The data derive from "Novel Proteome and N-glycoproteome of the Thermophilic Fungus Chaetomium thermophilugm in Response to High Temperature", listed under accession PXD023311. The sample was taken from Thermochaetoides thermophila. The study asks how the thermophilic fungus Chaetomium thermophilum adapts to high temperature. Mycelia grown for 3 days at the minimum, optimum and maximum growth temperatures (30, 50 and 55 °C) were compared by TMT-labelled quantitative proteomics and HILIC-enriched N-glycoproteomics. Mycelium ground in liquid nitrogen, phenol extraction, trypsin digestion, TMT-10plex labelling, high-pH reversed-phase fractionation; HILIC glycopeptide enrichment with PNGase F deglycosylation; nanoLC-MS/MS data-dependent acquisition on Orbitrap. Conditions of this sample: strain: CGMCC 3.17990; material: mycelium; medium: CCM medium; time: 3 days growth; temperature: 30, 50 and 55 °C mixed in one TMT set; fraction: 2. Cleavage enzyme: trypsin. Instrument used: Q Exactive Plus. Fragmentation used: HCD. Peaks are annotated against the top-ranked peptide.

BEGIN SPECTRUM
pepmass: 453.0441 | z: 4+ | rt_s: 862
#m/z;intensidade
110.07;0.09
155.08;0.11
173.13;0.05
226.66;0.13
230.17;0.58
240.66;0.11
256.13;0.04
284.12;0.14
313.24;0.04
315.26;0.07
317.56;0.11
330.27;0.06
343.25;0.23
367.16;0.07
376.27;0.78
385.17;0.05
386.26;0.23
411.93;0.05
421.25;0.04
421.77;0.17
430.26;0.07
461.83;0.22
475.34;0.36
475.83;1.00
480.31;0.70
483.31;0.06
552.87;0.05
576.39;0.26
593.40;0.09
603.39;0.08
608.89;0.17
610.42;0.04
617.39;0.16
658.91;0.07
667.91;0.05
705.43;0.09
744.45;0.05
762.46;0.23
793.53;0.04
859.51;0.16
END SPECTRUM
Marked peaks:
| m/z | ion |
|---|---|
| 475.83 | b4++ |
| 376.27 | y1 |
| 480.31 | b2 |
| 230.17 | whole tag |
| 475.34 | y2 |
| 576.39 | y3 |
| 343.25 | b1 |
| 762.46 | y5 |
| 608.89 | y7++ |
| 617.39 | b7++ |
| 859.51 | y6 |
| 284.12 | int. PGE |
| 317.56 | b4+++ |
| 155.08 | int. PG |
| 240.66 | b2++ |
| 110.07 | immonium H |
| 593.40 | b3 |
| 705.43 | y4 |
| 658.91 | b8-H2O++ |
| 430.26 | y6++ |
| 315.26 | a1 |
| 385.17 | int. PGET |
| 667.91 | b8++ |
| 744.45 | y5-H2O |
| 411.93 | b7+++ |
| 552.87 | b6++ |
| 421.25 | y6-H2O++ |
Candidate: (tmt)-LHIK(tmt)PGETVK(tmt)
How sure: very high
Mods: a TMT 6/10/11-plex tag on the N-terminus, a TMT 6/10/11-plex tag on K4 and a TMT 6/10/11-plex tag on K10; Formula: C75[13C]12H148N17[15N]3O20; Monoisotopic mass: 1808.1492 Da; Precursor mass error: -1.1 ppm; Bonds covered: 9 of 9; Protein: Beta-glucosidase cel3A (CTHT_0022080, G0S404); Organism: Chaetomium thermophilum; Measured neutral mass: 1808.147 Da